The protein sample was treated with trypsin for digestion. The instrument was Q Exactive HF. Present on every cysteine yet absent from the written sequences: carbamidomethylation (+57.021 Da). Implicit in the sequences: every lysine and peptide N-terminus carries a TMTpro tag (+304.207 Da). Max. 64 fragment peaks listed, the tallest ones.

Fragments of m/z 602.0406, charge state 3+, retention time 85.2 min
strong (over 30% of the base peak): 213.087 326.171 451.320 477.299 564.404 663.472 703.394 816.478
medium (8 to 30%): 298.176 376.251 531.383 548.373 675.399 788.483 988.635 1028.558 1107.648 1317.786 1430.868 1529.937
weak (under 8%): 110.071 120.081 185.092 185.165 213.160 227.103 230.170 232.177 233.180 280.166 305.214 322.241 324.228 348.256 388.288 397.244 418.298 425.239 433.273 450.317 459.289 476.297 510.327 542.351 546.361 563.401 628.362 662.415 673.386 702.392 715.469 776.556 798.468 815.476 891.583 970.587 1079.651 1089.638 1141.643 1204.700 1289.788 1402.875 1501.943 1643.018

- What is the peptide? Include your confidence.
  1. ATPEIPDIVLK (0.99)

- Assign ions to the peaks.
  int. PD-CO at 185.092 | int. IV-CO at 185.165 | int. PD at 213.087 | int. IV at 213.160 | int. PE at 227.103 | cleaved tag at 305.214 | int. IPD at 326.171 | a1 at 348.256 | b1 at 376.251 | int. PDIV at 425.239 | y1 at 451.320 | b2-H2O at 459.289 | b2 at 477.299 | a3 at 546.361 | y2 at 564.404 | y3 at 663.472 | a4 at 675.399 | b4 at 703.394 | y4 at 776.556 | a5 at 788.483 | b5-H2O at 798.468 | b5 at 816.478 | y5 at 891.583 | y6 at 988.635 | b7 at 1028.558 | b8 at 1141.643

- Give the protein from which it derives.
  MIA SH3 domain ER export factor 3 (Mia3, A0ABK0LMS4), residues 894 to 904; number of other genes with the same peptide: 1.

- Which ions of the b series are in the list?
  b1, b2, b4, b5, b7 and b8.

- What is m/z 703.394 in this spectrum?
  m/z: 703.394 | Ion: b4 | Description: the first 4 residues (ATPE), charge 1+